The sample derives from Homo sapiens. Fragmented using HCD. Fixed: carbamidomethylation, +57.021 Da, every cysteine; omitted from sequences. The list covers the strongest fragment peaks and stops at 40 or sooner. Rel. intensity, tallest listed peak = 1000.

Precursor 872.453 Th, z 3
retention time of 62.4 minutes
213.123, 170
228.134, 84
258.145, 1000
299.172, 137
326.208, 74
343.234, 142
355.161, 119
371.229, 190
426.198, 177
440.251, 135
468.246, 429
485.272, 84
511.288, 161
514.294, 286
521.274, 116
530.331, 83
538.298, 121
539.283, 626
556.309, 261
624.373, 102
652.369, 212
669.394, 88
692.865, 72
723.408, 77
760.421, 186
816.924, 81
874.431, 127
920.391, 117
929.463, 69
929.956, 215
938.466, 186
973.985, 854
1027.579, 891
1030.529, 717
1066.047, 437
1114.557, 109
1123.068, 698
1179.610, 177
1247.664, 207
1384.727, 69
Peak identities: 258.145 = b3+, 1027.579 = y9+, 973.985 = y17++, 1030.529 = y18++, 1123.068 = y20++, 539.283 = b6-NH3+, 1066.047 = y19++, 468.246 = b5-NH3+, 514.294 = y9++, 556.309 = b6+, 929.956 = y16-NH3++, 652.369 = b7-NH3+, 1247.664 = y11+, 371.229 = b4+, 938.466 = y16++, 760.421 = y6+, 1179.610 = y21++, 343.234 = a4+, 299.172 = internal LNA, 874.431 = y15++, 538.298 = b6-H2O+, 1114.557 = y20-NH3++, 669.394 = b7+, 485.272 = b5+, 228.134 = internal LN, 530.331 = y4+, 816.924 = y14++, 723.408 = b8-NH3+, 692.865 = y12++, 929.463 = y16-H2O++, 1384.727 = y12+
ID: SGLLNALAQDTFHGYPGITEELLR - confident
PTMs: none
Chemical formula: C117H183N31O37
Monoisotopic mass: 2614.3391 Da
Explained intensity: 88%
Protein's organism: Homo sapiens
Precursor neutral mass: 2614.337 Da